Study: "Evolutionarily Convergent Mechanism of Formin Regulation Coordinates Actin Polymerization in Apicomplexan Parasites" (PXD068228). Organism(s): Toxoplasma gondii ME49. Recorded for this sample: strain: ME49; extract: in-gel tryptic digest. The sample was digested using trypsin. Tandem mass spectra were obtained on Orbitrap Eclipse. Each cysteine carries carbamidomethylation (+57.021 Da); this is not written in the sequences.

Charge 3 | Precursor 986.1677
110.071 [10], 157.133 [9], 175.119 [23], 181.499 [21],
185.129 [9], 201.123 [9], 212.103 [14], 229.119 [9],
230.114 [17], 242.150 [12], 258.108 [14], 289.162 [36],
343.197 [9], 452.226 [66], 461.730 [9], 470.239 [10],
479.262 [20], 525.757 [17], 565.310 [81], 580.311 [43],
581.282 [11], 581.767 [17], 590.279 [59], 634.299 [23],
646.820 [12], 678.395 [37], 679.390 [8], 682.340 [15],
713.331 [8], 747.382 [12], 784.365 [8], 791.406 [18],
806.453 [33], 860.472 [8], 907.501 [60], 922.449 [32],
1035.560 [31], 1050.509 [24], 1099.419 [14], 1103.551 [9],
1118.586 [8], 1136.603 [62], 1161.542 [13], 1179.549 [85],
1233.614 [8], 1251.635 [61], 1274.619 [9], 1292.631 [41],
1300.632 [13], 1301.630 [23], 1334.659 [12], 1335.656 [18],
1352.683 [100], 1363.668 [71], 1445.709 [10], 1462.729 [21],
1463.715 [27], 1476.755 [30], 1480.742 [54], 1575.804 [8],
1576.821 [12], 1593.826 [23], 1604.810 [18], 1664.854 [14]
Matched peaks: 175.119 -> y1; 289.162 -> y2; 452.226 -> y3; 565.310 -> y4; 678.395 -> y5; 806.453 -> y6; 907.501 -> y7; 1035.560 -> y8; 1136.603 -> y9; 1251.635 -> y10; 1352.683 -> y11; 1480.742 -> y12; 1593.826 -> y13; 1664.854 -> y14; 229.119 -> b2; 479.262 -> b4; 580.311 -> b5; 791.406 -> b7; 922.449 -> b8; 461.730 -> b8^2; 1050.509 -> b9; 525.757 -> b9^2; 1179.549 -> b10; 590.279 -> b10^2; 1292.631 -> b11; 646.820 -> b11^2; 1363.668 -> b12; 682.340 -> b12^2; 1476.755 -> b13; 1604.810 -> b14; 1334.659 -> b23^2; 1233.614 -> y10-18; 1335.656 -> y11-17; 1462.729 -> y12-18; 1463.715 -> y12-17; 1575.804 -> y13-18; 1161.542 -> b10-18; 581.767 -> b10-17^2; 1274.619 -> b11-18; 201.123 -> a2; 1576.821 -> a14; 157.133 -> internal-LA-28; 185.129 -> internal-LA; 212.103 -> internal-PN; 230.114 -> internal-QT; 242.150 -> internal-LQ; 343.197 -> internal-LQT; 713.331 -> internal-PNMQEL; 110.071 -> immonium H
Plausible peptides:
  DLLHTPNMQELALQTDTQTQILYNR (confidence 99%)
PTMs: none
Chemical formula: C127H206N36O43S
Monoisotopic mass: 2955.4760 Da
Cleavages seen: 21 of 24
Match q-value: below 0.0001
Protein: Eukaryotic translation initiation factor 3 subunit C (TGME49_294620, S8GL66)
Species: Toxoplasma gondii
Observed mass: 2955.481 Da
Order not shown by the fragments: D1-L2, L3-H4, P6-N7
Probable second peptide in the scan: GEAGGFCSDAFPVISSSDAGDALLGCQAAK (3+, m/z 986.78): 258.108 -> b3; 634.299 -> y6; 747.382 -> y7; 860.472 -> y8; 1099.419 -> b11; 1103.551 -> y11